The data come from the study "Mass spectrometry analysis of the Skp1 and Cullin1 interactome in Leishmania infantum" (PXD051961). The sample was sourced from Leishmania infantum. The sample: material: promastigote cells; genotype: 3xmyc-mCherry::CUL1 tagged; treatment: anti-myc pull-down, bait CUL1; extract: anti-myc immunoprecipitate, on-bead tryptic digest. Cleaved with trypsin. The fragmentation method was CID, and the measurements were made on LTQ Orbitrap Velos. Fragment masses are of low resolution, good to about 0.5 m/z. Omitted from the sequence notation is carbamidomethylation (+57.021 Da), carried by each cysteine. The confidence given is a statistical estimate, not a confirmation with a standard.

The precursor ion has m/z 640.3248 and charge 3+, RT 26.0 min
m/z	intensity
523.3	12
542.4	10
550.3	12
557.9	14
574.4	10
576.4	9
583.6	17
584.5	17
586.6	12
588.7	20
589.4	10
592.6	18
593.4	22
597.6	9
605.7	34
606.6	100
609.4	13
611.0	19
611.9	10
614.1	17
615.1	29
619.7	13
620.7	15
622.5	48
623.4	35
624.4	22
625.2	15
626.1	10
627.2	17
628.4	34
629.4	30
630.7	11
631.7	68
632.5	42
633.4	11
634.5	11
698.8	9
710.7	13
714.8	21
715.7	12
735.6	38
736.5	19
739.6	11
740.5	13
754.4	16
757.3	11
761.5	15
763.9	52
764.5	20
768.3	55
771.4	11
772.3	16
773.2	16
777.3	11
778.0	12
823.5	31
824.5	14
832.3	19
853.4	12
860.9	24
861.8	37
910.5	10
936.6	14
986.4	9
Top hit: YPDPHTSIGDTIVYNVK, fairly confident, 90%
Mods: none | Formula: C87H131N21O28 | Precursor error: +2.8 ppm | Intensity explained: 10% | Bonds covered: 4 of 16 | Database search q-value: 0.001
Identified fragments:
523.3	12	y4
542.4	10	b10 2+
550.3	12	unknown
557.9	14	unknown
574.4	10	unknown
576.4	9	unknown
583.6	17	unknown
584.5	17	unknown
586.6	12	unknown
588.7	20	unknown
589.4	10	unknown
592.6	18	unknown
593.4	22	unknown
597.6	9	unknown
605.7	34	unknown
606.6	100	unknown
609.4	13	unknown
611.0	19	unknown
611.9	10	unknown
614.1	17	unknown
615.1	29	unknown
619.7	13	unknown
620.7	15	unknown
622.5	48	y5
623.4	35	unknown
624.4	22	unknown
625.2	15	unknown
626.1	10	unknown
627.2	17	unknown
628.4	34	unknown
629.4	30	unknown
630.7	11	unknown
631.7	68	unknown
632.5	42	unknown
633.4	11	unknown
634.5	11	unknown
698.8	9	unknown
710.7	13	unknown
714.8	21	unknown
715.7	12	unknown
735.6	38	y6
736.5	19	y6 isotope
739.6	11	unknown
740.5	13	unknown
754.4	16	unknown
757.3	11	unknown
761.5	15	unknown
763.9	52	unknown
764.5	20	unknown
768.3	55	unknown
771.4	11	unknown
772.3	16	unknown
773.2	16	unknown
777.3	11	unknown
778.0	12	unknown
823.5	31	unknown
824.5	14	unknown
832.3	19	unknown
853.4	12	unknown
860.9	24	unknown
861.8	37	unknown
910.5	10	unknown
936.6	14	unknown
986.4	9	unknown